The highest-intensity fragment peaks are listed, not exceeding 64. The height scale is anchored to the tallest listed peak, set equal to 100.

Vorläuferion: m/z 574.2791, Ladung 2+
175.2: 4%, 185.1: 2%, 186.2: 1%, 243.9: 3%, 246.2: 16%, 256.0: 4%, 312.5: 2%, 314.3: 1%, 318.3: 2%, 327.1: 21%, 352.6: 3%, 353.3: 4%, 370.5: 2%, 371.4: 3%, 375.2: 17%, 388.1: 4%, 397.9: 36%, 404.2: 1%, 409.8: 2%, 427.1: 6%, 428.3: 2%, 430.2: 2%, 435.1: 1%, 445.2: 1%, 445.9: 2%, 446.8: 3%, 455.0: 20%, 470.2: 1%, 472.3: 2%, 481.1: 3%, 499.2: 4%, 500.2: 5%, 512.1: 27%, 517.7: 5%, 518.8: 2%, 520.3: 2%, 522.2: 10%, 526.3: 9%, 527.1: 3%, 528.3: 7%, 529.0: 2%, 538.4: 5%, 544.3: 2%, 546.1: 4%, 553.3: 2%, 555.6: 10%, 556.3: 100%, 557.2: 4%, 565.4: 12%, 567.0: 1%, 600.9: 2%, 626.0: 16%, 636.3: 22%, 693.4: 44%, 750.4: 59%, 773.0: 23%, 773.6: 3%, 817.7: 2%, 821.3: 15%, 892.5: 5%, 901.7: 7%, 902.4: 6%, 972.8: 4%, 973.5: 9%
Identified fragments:
y1 175.2
y2 246.2
y3 375.2
y4 522.2
y6 636.3
y7 693.4
y8 750.4
y9 821.3
y10 892.5
y10 2+ 446.8
y12 2+ 517.7
b2 185.1
b3 256.0
b4 327.1
b5 397.9
b6 455.0
b7 512.1
b11 902.4
b12 973.5
precursor-H2O 2+ 565.4
Ranking:
- [+42.0106]-AAAAAGGGGFEAR (confidence 99%)
Monoisotopic mass: 1146.5418 Da
Precursor mass error: +1.6 ppm
Intensity explained: 56%
Cleavages seen: 11 of 12
Measured neutral mass: 1146.544 Da
Residues the ladder does not order: none

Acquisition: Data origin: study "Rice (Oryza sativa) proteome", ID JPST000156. Sample from Oryza sativa. Experimental condition: material: undifferentiated cultured cells; extract: tryptic digest; fraction: SCX flow-through. The digestion used trypsin. The measurements used LTQ Orbitrap as the mass spectrometer and CID for fragmentation. Low-resolution MS/MS; allow 0.5 m/z on fragment masses.